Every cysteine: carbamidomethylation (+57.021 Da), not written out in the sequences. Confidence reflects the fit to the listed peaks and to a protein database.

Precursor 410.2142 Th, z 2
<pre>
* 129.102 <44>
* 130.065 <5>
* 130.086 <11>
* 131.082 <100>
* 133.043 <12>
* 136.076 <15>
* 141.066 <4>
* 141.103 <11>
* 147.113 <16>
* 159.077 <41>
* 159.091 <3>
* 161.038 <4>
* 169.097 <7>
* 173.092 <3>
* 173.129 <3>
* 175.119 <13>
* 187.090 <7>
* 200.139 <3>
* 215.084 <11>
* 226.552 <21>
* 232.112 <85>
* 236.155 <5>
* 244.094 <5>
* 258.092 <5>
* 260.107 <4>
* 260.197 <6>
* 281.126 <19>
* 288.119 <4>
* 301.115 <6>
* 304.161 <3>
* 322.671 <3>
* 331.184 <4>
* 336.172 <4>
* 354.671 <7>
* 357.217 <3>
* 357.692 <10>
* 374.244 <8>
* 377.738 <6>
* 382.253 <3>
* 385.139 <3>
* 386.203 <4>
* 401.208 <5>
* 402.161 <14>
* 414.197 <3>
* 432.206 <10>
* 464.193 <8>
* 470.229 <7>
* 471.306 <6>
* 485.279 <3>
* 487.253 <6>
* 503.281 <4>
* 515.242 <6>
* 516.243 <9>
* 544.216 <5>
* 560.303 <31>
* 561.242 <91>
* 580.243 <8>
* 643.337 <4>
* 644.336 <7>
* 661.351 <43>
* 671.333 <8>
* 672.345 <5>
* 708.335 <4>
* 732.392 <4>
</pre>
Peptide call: SATGENIK
Reliability: confident, 99%
Other possibilities: n/a
Mods: none; Chemical formula: C33H58N10O14; Theoretical neutral mass: 818.4134 Da; Precursor mass error: +0.5 ppm; Share of listed intensity explained: 46%; Cleavages seen: 7 of 7; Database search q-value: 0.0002; Protein match: Flagellar hook protein FlgE (Ferpe_0033, H9U9K2); Residues whose order the peaks leave open: none
Ions assigned:
<pre>
* 129.102 <44> = y1-18
* 130.065 <5> = unassigned
* 130.086 <11> = y1-17
* 131.082 <100> = a2
* 133.043 <12> = unassigned
* 136.076 <15> = unassigned
* 141.066 <4> = b2-18
* 141.103 <11> = unassigned
* 147.113 <16> = y1
* 159.077 <41> = b2
* 159.091 <3> = unassigned
* 161.038 <4> = unassigned
* 169.097 <7> = unassigned
* 173.092 <3> = unassigned
* 173.129 <3> = unassigned
* 175.119 <13> = unassigned
* 187.090 <7> = unassigned
* 200.139 <3> = unassigned
* 215.084 <11> = unassigned
* 226.552 <21> = unassigned
* 232.112 <85> = unassigned
* 236.155 <5> = unassigned
* 244.094 <5> = unassigned
* 258.092 <5> = unassigned
* 260.107 <4> = unassigned
* 260.197 <6> = y2
* 281.126 <19> = unassigned
* 288.119 <4> = TGE internal
* 301.115 <6> = GEN internal
* 304.161 <3> = unassigned
* 322.671 <3> = y6-17^2
* 331.184 <4> = y6^2
* 336.172 <4> = unassigned
* 354.671 <7> = unassigned
* 357.217 <3> = y3-17
* 357.692 <10> = y7-18^2
* 374.244 <8> = y3
* 377.738 <6> = unassigned
* 382.253 <3> = unassigned
* 385.139 <3> = unassigned
* 386.203 <4> = unassigned
* 401.208 <5> = precursor-18^2
* 402.161 <14> = TGEN internal
* 414.197 <3> = GENI internal
* 432.206 <10> = unassigned
* 464.193 <8> = unassigned
* 470.229 <7> = unassigned
* 471.306 <6> = unassigned
* 485.279 <3> = y4-18
* 487.253 <6> = unassigned
* 503.281 <4> = y4
* 515.242 <6> = unassigned
* 516.243 <9> = unassigned
* 544.216 <5> = unassigned
* 560.303 <31> = y5
* 561.242 <91> = unassigned
* 580.243 <8> = unassigned
* 643.337 <4> = y6-18
* 644.336 <7> = y6-17
* 661.351 <43> = y6
* 671.333 <8> = unassigned
* 672.345 <5> = unassigned
* 708.335 <4> = unassigned
* 732.392 <4> = y7
</pre>

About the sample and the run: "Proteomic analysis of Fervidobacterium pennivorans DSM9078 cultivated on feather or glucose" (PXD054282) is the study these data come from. The sample originates from Fervidobacterium pennivorans DSM 9078. Conditions of this sample: strain: DSM 9078; genome: CP003260. Cleaved with trypsin. The peptides were measured on Orbitrap Exploris 480.